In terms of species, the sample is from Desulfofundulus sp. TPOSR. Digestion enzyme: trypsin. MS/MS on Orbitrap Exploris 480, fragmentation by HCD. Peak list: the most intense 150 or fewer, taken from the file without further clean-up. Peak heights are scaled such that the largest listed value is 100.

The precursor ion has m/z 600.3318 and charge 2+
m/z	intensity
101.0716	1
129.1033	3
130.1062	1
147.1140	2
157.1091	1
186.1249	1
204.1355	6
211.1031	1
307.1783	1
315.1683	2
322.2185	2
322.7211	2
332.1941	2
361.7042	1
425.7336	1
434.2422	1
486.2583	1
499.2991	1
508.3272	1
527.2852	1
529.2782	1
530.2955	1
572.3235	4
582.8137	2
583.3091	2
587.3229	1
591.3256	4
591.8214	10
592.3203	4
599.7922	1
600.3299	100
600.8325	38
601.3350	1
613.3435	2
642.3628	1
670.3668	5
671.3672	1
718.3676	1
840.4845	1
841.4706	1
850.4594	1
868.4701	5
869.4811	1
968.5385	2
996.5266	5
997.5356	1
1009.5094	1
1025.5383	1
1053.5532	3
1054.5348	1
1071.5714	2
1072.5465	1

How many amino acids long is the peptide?
12 residues in total.

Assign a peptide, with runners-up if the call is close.
RLAASNGPTQGK, probability 0.99

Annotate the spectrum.
147.1140: y(1), 204.1355: y(2), 332.1941: y(3), 530.2955: y(5), 587.3229: y(6), 499.2991: b(5), 613.3435: b(6), 307.1783: b(6)++, 670.3668: b(7), 868.4701: b(9), 996.5266: b(10), 1053.5532: b(11), 527.2852: b(11)++, 129.1033: y(1)-H2O, 186.1249: y(2)-H2O, 315.1683: y(3)-NH3, 1025.5383: y(11)-H2O, 850.4594: b(9)-H2O, 425.7336: b(9)-H2O++, 968.5385: a(10), 591.3256: precursor-H2O++, 591.8214: precursor-NH3++, 600.3299: precursor++, 101.0716: imm. Q, 130.1062: y(1)-H2O isotope, 592.3203: precursor-NH3++ isotope, 600.8325: precursor++ isotope, 601.3350: precursor++ 2nd isotope, 671.3672: b(7) isotope, 869.4811: b(9) isotope, 997.5356: b(10) isotope

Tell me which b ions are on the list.
b5, b6, b7, b9, b10 and b11.

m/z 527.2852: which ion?
The ion observed at m/z 527.2852 is b(11)++. It represents the first 11 residues (RLAASNGPTQG), charge 2+.